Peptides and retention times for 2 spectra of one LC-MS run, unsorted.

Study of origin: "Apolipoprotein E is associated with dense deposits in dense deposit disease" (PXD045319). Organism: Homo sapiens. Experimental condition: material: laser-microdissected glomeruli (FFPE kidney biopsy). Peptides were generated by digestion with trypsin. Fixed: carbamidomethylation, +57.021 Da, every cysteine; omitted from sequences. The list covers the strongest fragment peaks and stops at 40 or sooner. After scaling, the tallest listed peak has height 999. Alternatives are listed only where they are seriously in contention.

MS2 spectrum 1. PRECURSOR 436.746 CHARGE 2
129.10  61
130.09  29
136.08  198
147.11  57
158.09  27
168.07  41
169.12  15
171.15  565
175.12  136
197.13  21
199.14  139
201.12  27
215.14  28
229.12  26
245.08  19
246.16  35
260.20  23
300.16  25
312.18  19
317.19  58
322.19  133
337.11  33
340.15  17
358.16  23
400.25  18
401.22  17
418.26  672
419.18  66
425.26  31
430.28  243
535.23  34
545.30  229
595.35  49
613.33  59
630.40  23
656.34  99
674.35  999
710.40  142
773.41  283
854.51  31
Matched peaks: y1 +R = 175.12, y2 +A = 246.16, y3 +A = 317.19, y4 +L = 430.28, y5 +D = 545.30, y6 +Q[Deamidated] = 674.35, y7 +V = 773.41, b2 +VV = 199.14, y1-17 = 158.09, y3-17 = 300.16, y6-18 = 656.34, a2 = 171.15, internal VQ[Deamidated]-28 = 201.12, internal VQ[Deamidated] = 229.12, internal Q[Deamidated]D = 245.08, internal Q[Deamidated]DL = 358.16
Matches:
* VVQ[Deamidated]DLAAR (almost certain, 99%)
RT: 17.1 min

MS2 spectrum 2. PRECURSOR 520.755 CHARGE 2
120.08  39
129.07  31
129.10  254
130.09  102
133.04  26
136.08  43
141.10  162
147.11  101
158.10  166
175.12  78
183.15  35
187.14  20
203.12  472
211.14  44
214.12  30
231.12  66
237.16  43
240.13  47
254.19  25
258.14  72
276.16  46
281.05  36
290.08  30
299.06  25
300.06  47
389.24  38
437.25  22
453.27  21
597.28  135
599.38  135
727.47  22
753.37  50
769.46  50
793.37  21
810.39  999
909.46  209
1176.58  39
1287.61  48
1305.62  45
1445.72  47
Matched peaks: y1 +R = 175.12, y3 +YV = 437.25, y4 +C = 597.28, y5 +K[Formyl] = 753.37, y6 +G = 810.39, y7 +V = 909.46, b2 +MV = 231.12, y6-17 = 793.37, a2 = 203.12, internal GK[Formyl] = 214.12, imm. C(cam) = 133.04, imm. Y = 136.08
Matches:
* MVGK[Formyl]CYVR (highly likely, 90%)
RT: 21.7 min